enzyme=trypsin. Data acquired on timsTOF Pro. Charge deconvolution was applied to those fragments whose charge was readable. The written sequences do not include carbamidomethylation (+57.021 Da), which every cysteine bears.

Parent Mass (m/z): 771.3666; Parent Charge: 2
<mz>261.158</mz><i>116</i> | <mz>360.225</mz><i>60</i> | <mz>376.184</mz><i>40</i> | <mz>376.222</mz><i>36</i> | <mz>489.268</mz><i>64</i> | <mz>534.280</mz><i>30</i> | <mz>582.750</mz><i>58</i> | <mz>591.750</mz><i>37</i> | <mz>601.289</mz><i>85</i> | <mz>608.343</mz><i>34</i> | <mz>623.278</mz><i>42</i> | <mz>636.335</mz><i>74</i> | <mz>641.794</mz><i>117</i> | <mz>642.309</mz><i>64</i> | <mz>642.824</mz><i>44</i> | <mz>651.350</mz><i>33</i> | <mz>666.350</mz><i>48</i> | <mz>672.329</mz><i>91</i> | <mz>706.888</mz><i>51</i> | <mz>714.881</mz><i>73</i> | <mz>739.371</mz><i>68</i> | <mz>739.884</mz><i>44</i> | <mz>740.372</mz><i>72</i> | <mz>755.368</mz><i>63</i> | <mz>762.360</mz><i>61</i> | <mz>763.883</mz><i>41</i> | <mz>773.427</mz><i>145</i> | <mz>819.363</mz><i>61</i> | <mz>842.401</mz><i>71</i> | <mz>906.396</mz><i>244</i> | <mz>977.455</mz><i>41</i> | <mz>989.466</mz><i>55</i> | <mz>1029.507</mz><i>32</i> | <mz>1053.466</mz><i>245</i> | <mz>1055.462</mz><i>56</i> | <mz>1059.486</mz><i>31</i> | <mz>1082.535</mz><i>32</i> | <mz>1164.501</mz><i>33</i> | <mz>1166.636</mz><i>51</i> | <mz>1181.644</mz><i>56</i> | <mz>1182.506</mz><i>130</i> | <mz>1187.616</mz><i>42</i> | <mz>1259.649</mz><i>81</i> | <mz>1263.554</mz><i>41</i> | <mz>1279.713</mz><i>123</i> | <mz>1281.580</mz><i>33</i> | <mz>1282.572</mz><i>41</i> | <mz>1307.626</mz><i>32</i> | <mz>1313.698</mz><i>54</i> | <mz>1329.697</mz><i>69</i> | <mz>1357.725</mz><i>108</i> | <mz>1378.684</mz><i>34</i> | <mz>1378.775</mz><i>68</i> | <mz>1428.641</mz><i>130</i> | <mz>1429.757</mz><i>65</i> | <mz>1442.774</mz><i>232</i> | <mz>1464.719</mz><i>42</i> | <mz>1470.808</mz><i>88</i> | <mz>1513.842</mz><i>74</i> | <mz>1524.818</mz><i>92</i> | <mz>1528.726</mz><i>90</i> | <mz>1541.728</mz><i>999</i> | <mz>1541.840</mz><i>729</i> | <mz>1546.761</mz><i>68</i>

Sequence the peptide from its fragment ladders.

The neutral mass is 1540.719 Da for the 2+ precursor at m/z 771.3666.

In the y series, reading runs from the C-terminus and begins at water plus a proton (19.018):
y 601.289: +582.271 = an unresolved gap
y 672.329: +71.040 = A
y 819.363: +147.034 = M(+15.99)
y 906.396: +87.033 = S
y 1053.466: +147.070 = F
y 1182.506: +129.040 = E
y 1281.580: +99.074 = V
y 1428.641: +147.061 = F
Final y -> MH+: 113.08 = L/I

Series: b; read from: N-terminus; start: a proton (1.007):
b2 261.158: +260.151 = a gap consistent with F + L/I
b3 360.225: +99.067 = V
b4 489.268: +129.043 = E
b5 636.335: +147.067 = F

Result: LFVEFSM(+15.99)A[582.271], incomplete where a mass is shown. Leu and Ile weigh the same, so both are written L.

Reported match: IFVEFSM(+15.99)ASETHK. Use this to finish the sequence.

- SETHK: calculated 582.276, observed 582.271
Its calculated mass is 1540.723 Da, and the precursor gives 1540.719.

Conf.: 0.99
Annotation: 261.158 = b2; 360.225 = b3; 376.184 = int(FVE); 489.268 = b4; 582.750 = y10-H2O++; 591.750 = y10++; 601.289 = y5; 608.343 = a5; 636.335 = b5; 672.329 = y6; 739.371 = p-CH4SO++; 755.368 = y7-CH4SO; 762.360 = p-H2O++; 819.363 = y7; 842.401 = y8-CH4SO; 906.396 = y8; 989.466 = y9-CH4SO; 1053.466 = y9; 1164.501 = y10-H2O; 1182.506 = y10; 1263.554 = y11-H2O; 1281.580 = y11; 1428.641 = y12; 1541.728 = p